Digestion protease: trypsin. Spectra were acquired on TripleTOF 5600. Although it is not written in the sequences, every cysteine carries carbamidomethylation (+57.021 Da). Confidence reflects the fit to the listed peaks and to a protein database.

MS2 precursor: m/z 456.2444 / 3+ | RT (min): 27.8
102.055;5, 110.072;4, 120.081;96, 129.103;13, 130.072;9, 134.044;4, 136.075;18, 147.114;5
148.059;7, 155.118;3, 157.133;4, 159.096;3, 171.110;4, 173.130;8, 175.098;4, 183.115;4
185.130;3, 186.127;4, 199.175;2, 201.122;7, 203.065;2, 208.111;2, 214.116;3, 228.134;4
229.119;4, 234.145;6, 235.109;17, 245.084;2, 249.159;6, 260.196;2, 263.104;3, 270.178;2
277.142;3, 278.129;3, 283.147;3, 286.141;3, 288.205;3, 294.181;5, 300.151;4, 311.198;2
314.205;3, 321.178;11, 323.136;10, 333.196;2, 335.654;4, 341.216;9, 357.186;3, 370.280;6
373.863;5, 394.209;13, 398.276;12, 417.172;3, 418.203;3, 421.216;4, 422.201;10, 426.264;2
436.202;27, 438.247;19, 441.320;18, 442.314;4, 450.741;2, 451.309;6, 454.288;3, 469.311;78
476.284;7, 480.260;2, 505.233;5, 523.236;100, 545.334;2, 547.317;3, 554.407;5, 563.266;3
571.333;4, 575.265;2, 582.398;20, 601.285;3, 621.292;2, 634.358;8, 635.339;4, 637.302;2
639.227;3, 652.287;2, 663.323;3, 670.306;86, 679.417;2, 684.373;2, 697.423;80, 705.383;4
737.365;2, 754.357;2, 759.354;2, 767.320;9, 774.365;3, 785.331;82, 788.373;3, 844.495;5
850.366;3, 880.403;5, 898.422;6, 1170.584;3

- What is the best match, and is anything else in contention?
  KIGVALDFSDSSK
How sure: very strong

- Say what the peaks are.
  120.08 = immonium F, 129.10 = y1-H2O, 147.11 = y1, 157.13 = AL-CO internal, 185.13 = AL internal, 201.12 = LD-CO internal, 203.07 = SD internal, 228.13 = GVA internal, 229.12 = LD internal, 234.15 = y2, 235.11 = FS internal, 263.10 = DF internal, 321.18 = y3, 335.65 = y6++, 341.22 = IGVA internal, 370.28 = a4, 398.28 = b4, 436.20 = y4, 441.32 = a5, 451.31 = b5-H2O, 469.31 = b5, 505.23 = y5-H2O, 523.24 = y5, 563.27 = y11++, 582.40 = b6, 652.29 = y6-H2O, 670.31 = y6, 679.42 = b7-H2O, 697.42 = b7, 767.32 = y7-H2O, 785.33 = y7, 844.50 = b8, 880.40 = y8-H2O, 898.42 = y8

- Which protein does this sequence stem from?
  Universal stress protein PHOS32-like (E5676_scaffold352G001270, A0A5A7TSD0), residues 6 to 18.

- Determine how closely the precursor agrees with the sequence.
  Using the theoretical m/z of 456.2453, one obtains an error of -1.9 ppm.

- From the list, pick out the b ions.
  b4, b5, b6, b7 and b8.